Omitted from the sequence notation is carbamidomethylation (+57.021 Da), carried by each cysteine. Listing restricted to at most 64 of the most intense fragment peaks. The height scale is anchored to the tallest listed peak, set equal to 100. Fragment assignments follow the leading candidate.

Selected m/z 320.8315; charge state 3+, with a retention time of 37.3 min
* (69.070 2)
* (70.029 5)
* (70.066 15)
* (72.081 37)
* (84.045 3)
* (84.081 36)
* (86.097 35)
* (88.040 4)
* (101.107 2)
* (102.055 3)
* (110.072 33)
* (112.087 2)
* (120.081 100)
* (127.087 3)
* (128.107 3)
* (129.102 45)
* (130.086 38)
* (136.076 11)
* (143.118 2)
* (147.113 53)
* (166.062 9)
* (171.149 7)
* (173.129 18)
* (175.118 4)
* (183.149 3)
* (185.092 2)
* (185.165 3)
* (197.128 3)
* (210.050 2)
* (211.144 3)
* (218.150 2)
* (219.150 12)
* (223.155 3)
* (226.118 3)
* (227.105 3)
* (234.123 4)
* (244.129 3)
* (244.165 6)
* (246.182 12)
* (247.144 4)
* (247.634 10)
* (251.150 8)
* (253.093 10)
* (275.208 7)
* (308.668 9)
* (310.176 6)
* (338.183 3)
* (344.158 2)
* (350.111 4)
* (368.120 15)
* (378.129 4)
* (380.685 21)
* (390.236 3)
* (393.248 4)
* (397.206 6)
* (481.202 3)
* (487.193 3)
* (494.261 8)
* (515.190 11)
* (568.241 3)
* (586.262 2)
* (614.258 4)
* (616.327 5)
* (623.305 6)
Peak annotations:
* 147.113 = y1
* 246.182 = y2
* 393.248 = y3
* 197.128 = y3^2+
* 623.305 = y5
* 380.685 = y6^2+
* 338.183 = b3
* 227.105 = b4^2+
* 568.241 = b5
* 129.102 = y1-18
* 130.086 = y1-17
* 173.129 = a2
* 219.150 = FV-28 internal
* 223.155 = IH-28 internal
* 247.144 = FV internal
* 251.150 = IH internal
* 253.093 = HD internal
* 368.120 = HDD internal
* 378.129 = DDF internal
* 481.202 = IHDD internal
* 515.190 = HDDF internal
* 72.081 = V immonium
* 84.081 = K-17 immonium
* 86.097 = L/I immonium
* 88.040 = D immonium
* 101.107 = K immonium
* 110.072 = H immonium
* 120.081 = F immonium
Peptide call: SIHDDFVK
Confidence in the match: 99%
Chemical formula: C43H65N11O14
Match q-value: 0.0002
Neutral mass: 959.473 Da

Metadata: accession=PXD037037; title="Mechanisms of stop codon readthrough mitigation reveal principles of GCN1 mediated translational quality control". Species in the dataset: Caenorhabditis elegans and Homo sapiens. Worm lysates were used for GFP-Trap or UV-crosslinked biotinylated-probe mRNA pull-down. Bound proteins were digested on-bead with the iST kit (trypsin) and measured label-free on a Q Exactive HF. Proteins were subjected to digestion with trypsin. Data were collected with HCD fragmentation on Q Exactive HF.